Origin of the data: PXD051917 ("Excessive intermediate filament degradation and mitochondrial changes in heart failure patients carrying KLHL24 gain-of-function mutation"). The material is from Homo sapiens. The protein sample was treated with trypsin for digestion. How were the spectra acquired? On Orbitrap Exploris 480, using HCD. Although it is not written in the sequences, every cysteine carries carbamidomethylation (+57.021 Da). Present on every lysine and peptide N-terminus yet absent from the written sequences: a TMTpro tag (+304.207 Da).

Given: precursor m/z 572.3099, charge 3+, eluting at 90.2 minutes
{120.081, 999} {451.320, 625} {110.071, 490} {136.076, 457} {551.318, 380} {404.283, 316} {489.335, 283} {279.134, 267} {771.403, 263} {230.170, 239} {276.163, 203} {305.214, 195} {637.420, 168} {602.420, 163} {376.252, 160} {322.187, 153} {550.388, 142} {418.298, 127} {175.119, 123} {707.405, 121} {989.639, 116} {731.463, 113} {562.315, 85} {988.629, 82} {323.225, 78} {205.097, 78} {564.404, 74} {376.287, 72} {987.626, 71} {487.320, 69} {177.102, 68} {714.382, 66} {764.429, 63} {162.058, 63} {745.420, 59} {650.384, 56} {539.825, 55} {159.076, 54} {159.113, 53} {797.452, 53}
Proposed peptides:
1) VM(+15.99)YGFCSVK, 99%
Chemical formula: C65[13C]14H125N13[15N]4O20S2; Precursor mass error: -0.0 ppm; Backbone bonds with an ion: 8 of 8; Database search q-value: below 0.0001; Protein: Drebrin (DBN1, Q16643); Organism: Homo sapiens; Observed mass: 1713.908 Da; Residues the ladder does not order: none
Peaks accounted for:
451.32  y1
550.39  y2
637.42  y3
797.45  y4
404.28  b1
551.32  b2
714.38  b3
771.40  b4
487.32  b2-CH4SO
650.38  b3-CH4SO
707.41  b4-CH4SO
376.29  a1
177.10  int(GF-CO)
205.10  int(GF)
120.08  immonium F
136.08  immonium Y
305.21  tag ion